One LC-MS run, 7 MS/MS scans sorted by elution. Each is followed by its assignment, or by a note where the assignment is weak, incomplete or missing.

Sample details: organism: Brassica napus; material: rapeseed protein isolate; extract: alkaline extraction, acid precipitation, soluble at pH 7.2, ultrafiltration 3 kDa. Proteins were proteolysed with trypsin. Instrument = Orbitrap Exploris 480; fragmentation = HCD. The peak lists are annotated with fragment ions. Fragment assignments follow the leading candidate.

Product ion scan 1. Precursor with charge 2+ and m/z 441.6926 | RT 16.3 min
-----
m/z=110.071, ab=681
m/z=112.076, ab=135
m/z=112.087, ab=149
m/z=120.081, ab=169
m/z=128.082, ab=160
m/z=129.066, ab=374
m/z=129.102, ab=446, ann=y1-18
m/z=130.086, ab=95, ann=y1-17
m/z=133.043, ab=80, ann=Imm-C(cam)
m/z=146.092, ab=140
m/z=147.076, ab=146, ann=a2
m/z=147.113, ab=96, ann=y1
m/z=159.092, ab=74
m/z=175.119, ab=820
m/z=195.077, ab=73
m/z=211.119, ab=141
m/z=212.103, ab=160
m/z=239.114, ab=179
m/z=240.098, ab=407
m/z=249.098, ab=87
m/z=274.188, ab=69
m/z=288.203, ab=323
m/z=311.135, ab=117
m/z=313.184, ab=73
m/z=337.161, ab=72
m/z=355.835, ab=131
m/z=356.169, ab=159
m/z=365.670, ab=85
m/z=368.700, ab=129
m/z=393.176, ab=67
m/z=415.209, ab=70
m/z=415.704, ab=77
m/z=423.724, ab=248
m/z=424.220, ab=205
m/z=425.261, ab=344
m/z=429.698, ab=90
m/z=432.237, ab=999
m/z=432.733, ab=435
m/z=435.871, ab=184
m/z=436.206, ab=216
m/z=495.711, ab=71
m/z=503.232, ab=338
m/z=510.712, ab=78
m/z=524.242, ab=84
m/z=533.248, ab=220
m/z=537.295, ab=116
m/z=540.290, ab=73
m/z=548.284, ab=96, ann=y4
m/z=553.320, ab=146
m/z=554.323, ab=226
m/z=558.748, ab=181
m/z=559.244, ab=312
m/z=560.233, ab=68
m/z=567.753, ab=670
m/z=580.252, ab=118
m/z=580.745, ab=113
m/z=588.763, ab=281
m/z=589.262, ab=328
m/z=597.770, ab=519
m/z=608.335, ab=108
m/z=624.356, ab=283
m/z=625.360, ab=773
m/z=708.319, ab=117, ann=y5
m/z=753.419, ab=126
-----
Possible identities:
  SSC[+57.0215]C[+57.0215]LQK, 55%
  SSC[+57.0215]C[+57.0215]AGLK, 5%
More than one sequence is compatible with the scan.

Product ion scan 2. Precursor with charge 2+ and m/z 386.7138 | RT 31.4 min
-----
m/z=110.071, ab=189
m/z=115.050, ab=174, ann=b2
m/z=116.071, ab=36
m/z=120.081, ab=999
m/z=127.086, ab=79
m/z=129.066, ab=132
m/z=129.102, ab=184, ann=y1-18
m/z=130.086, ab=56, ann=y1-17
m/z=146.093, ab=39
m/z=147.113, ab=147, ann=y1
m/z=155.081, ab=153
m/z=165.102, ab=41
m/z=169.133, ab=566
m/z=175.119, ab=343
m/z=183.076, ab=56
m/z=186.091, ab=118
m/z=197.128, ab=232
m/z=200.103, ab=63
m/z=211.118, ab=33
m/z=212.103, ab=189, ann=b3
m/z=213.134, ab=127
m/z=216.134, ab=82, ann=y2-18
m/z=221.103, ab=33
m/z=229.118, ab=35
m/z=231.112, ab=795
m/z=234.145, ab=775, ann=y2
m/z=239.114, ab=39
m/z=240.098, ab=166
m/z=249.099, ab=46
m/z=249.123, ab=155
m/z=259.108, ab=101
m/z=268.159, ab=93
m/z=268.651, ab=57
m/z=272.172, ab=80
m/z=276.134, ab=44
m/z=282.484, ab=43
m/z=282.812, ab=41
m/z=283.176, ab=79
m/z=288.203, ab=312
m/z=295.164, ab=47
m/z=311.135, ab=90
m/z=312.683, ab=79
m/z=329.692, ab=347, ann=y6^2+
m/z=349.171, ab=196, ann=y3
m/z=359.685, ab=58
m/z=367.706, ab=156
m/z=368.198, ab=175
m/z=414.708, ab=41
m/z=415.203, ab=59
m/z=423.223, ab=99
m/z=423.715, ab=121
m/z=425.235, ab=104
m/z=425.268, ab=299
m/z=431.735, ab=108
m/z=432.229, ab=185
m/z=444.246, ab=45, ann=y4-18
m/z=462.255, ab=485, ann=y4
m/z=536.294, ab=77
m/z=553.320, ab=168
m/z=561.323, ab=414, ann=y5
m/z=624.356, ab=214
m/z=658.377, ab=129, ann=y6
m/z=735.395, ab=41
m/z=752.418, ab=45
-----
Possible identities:
  GGPVLDSK, 99%

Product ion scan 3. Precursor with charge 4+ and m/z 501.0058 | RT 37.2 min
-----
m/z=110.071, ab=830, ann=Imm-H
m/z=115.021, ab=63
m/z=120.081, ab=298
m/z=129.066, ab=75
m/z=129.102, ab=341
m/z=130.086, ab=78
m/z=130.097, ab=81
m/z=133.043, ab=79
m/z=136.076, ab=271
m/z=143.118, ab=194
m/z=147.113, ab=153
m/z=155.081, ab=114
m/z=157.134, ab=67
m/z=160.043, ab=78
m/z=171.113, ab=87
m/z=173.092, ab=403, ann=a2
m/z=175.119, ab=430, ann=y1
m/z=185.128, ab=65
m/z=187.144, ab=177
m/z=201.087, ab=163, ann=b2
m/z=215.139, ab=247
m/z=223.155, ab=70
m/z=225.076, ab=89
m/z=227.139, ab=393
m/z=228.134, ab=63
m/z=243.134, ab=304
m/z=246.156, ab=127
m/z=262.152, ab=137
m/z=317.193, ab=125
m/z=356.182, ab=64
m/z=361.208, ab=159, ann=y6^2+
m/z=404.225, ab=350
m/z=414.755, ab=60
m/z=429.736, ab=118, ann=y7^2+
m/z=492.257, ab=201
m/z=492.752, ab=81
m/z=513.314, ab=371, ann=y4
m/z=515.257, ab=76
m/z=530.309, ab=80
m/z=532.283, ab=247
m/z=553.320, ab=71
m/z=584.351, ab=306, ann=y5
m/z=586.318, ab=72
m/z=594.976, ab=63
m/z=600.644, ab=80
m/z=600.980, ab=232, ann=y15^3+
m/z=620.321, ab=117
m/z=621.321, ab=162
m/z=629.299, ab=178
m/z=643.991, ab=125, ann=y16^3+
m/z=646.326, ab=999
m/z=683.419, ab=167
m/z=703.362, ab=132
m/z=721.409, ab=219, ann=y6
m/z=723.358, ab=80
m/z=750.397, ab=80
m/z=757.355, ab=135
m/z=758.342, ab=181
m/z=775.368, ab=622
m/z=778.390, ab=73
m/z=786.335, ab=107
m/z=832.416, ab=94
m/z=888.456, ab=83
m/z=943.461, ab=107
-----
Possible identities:
  AEAGRIEVW[+15.9949]DHHAPQLR, 35%

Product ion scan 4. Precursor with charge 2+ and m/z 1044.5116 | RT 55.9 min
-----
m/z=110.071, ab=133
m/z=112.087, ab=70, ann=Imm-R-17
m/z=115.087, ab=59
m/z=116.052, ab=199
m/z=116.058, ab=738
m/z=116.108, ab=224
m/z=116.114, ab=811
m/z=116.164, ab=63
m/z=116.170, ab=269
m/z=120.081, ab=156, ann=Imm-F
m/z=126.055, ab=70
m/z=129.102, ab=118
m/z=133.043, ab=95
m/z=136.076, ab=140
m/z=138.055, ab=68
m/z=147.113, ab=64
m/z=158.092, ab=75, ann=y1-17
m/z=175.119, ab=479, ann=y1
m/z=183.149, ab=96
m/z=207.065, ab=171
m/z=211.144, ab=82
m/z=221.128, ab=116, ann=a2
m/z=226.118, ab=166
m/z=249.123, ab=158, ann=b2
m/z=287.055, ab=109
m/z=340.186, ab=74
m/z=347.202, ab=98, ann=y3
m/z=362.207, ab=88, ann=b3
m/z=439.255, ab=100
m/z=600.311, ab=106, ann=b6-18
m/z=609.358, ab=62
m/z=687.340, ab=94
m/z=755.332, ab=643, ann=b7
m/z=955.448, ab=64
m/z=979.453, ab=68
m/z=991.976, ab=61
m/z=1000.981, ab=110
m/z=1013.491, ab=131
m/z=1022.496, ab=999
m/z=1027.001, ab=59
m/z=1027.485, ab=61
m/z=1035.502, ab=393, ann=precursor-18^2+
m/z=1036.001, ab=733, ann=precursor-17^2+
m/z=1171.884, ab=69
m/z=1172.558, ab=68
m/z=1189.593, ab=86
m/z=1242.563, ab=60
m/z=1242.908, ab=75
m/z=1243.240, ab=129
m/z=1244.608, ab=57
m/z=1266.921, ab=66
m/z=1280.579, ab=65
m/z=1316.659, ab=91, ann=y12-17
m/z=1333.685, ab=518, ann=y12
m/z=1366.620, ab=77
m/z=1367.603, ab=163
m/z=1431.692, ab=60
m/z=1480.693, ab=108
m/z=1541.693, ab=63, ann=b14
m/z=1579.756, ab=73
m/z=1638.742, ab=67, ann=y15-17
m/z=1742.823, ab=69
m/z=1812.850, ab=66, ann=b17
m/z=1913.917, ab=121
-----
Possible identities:
  TFLAGQDNMLSNINTVATR plus a sodium ion in place of a proton (+21.982 Da), site not determined, 40%

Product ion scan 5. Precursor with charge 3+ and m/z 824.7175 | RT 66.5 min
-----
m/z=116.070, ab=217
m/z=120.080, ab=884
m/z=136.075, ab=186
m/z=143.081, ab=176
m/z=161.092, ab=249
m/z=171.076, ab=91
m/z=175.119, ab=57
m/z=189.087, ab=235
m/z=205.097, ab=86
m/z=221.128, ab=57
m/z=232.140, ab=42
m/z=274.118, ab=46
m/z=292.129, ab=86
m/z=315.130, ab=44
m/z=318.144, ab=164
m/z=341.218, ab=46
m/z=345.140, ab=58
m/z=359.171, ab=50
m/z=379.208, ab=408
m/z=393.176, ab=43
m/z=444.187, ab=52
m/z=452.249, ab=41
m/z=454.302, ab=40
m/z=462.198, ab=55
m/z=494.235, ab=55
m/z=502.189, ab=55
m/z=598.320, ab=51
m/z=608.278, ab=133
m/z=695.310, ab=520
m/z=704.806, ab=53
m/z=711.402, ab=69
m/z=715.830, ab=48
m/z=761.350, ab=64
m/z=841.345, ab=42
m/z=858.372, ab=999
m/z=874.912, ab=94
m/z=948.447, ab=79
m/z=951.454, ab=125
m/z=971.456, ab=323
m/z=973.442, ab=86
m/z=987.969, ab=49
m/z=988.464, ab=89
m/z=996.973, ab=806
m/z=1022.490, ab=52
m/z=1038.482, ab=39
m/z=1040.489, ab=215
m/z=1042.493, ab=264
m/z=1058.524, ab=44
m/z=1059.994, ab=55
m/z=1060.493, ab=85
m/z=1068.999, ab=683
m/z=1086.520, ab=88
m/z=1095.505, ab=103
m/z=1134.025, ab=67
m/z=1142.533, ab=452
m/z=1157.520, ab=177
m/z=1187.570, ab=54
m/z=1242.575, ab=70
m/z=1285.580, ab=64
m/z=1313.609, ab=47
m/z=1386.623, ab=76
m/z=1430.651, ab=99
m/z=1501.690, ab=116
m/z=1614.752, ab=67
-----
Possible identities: no reliable match

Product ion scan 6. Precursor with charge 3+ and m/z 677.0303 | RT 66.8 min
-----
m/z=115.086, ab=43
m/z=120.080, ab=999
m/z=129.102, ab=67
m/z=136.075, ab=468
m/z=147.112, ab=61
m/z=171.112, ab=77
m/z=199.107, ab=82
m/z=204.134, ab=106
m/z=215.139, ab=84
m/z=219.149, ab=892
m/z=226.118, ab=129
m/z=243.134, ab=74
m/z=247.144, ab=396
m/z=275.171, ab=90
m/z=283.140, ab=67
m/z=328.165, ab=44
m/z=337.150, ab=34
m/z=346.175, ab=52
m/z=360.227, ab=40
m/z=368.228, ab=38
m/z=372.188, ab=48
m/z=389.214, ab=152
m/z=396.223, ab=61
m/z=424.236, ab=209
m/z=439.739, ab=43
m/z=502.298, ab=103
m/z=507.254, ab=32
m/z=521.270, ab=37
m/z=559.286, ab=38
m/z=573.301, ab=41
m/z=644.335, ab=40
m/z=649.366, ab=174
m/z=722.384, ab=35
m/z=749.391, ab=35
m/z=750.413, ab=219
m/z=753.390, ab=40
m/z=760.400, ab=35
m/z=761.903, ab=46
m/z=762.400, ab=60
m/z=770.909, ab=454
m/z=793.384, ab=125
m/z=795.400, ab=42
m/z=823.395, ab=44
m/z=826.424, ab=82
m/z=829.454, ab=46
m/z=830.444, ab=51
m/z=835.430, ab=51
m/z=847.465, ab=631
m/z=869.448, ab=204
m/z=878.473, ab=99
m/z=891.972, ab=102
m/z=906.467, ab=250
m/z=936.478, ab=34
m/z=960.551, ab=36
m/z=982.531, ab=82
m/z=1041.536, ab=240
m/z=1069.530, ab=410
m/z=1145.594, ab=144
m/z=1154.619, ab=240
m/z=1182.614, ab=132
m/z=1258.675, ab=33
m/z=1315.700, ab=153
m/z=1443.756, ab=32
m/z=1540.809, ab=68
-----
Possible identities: no peptide assigned

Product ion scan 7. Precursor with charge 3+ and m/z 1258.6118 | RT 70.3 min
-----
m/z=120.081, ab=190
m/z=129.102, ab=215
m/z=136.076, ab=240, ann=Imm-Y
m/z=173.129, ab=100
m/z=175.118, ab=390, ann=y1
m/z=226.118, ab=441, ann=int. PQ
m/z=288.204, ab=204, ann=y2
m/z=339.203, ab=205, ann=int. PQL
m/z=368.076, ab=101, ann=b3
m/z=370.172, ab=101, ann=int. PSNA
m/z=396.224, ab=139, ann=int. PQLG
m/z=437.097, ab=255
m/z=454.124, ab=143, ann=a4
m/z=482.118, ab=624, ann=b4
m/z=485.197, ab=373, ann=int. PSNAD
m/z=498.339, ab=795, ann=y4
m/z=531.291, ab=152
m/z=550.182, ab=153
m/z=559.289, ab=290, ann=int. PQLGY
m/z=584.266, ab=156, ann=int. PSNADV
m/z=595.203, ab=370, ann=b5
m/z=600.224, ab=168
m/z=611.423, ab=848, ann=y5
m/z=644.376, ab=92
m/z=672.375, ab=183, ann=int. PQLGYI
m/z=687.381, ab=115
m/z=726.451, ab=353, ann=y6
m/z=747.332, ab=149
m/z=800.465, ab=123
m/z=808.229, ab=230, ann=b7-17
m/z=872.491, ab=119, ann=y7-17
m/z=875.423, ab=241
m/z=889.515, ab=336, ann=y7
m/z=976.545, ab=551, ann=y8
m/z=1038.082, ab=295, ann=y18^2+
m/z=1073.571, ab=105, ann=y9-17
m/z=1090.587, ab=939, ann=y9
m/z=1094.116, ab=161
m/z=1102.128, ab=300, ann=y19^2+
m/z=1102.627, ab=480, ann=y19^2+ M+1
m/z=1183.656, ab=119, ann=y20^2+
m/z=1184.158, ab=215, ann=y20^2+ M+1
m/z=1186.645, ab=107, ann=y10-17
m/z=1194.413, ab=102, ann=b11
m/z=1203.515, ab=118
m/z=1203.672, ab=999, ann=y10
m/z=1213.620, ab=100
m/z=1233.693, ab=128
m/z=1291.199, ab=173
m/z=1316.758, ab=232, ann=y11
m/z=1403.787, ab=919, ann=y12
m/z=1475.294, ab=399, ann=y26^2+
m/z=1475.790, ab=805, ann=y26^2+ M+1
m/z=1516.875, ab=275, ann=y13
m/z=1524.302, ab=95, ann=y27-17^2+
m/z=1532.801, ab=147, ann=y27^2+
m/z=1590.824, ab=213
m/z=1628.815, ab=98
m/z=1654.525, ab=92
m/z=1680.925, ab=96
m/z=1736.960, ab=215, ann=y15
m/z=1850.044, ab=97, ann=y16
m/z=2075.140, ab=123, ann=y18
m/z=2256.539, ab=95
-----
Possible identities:
  C[+47.9847]TDNLDDPSNADVYKPQLGYISILNSYDLPILR, 85%